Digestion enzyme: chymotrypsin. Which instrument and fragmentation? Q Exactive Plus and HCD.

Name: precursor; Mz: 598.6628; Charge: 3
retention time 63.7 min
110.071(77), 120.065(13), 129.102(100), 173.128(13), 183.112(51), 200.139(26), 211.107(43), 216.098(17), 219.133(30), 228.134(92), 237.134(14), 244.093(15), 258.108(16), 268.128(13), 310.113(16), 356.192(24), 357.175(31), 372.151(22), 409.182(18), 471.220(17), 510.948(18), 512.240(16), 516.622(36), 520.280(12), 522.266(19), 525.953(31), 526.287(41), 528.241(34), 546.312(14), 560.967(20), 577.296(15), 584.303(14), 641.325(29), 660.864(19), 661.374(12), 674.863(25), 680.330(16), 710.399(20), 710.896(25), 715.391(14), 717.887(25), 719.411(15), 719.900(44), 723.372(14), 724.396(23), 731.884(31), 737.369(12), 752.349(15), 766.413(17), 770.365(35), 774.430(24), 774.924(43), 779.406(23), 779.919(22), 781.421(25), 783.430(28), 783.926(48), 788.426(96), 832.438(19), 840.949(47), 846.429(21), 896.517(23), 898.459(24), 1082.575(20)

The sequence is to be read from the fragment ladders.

A precursor at m/z 598.6628 with charge 3+ means a neutral mass of 1792.967 Da.

y ions, from the C-terminus, starting at water plus a proton (19.018):
y1 120.065: +101.047 = T
y2 219.133: +99.068 = V
y3 356.192: +137.059 = H
y4 471.220: +115.028 = D
y5 528.241: +57.021 = G
y6 641.325: +113.084 = L/I
y7 770.365: +129.040 = E
y8 898.459: +128.094 = K
y10 1082.575: +184.116 = possibly A + L/I
End of the y ladder to MH+: 711.40 = an open gap

The b-ion series, read from the N-terminus, with a start of 1.007 (one proton):
b2 228.134: +227.127 = possibly A + R, or L/I + N, or Q + V
b3 357.175: +129.041 = E
b5 584.303: +227.128 = possibly A + R, or L/I + N, or Q + V
b7 783.430: +199.127 = possibly A + K
b8 896.517: +113.087 = L/I

Joining the ladders at b 584.303 and y 1082.575: 128.10 = K
Joining the ladders at b 783.430 and y 1082.575: 71.02 = A

From these steps alone: [227.127]E[227.128]KALKELGDHVT. L is written for L/I.

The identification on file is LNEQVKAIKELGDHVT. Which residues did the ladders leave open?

227.127 Da is LN, whose residues add up to 227.127.
227.128 Da is QV, whose residues add up to 227.127.
Total: 1792.968 Da calculated, 1792.967 Da from the precursor.

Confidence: firm, 99%
Assignments: 120.065 [y1 +T] | 219.133 [y2 +V] | 356.192 [y3 +H] | 471.220 [y4 +D] | 528.241 [y5 +G] | 641.325 [y6 +L] | 770.365 [y7 +E] | 898.459 [y8 +K] | 1082.575 [y10 +AI] | 719.411 [y13++ +QVK] | 783.926 [y14++ +E] | 840.949 [y15++ +N] | 560.967 [y15+++] | 228.134 [b2 +LN] | 357.175 [b3 +E] | 584.303 [b5 +QV] | 783.430 [b7 +KA] | 896.517 [b8 +I] | 719.900 [b13++] | 788.426 [b14++ +H] | 752.349 [y7-H2O] | 710.399 [y13-H2O++] | 774.924 [y14-H2O++] | 832.438 [y15-NH3++] | 211.107 [b2-NH3] | 766.413 [b7-NH3] | 710.896 [b13-H2O++] | 779.919 [b14-NH3++] | 200.139 [a2] | 216.098 [NE-CO internal] | 237.134 [HV internal] | 244.093 [NE internal] | 258.108 [EQ internal] | 310.113 [GDH internal] | 372.151 [NEQ internal] | 409.182 [GDHV internal] | 110.071 [Imm-H]